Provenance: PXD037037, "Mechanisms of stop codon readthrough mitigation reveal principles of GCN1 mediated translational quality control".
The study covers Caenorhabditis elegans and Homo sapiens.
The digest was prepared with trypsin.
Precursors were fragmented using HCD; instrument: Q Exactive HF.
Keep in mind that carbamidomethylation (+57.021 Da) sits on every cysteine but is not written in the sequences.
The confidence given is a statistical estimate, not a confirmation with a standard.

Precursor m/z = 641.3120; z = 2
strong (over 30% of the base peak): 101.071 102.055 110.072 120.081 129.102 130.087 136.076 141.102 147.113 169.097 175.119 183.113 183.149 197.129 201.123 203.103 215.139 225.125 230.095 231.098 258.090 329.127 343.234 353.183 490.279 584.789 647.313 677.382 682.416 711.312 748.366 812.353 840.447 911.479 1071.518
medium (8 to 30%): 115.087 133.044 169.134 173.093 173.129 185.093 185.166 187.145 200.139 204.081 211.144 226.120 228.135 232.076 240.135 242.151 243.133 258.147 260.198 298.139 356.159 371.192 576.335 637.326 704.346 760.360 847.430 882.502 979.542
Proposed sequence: EIQVTPEM(ox)YR (99%)
Modified residues: oxidation on M8
Elemental formula: C55H88N14O19S
Precursor error: +1.8 ppm
Matched intensity: 28%
From protein: Death domain-containing protein (thoc-1, Q9N5E3)
Residues: 213-222
Order not shown by the fragments: E1-I2, P6-Y9
Fragment assignments: 101.071 imm Q, 102.055 a1, 136.076 imm Y, 175.119 y1, 215.139 a2, 225.125 b2-H2O, 243.133 b2, 353.183 b3-H2O, 356.159 y5++, 371.192 b3, 647.313 y5-CH4SO, 711.312 y5, 748.366 y6-CH4SO, 812.353 y6, 847.430 y7-CH4SO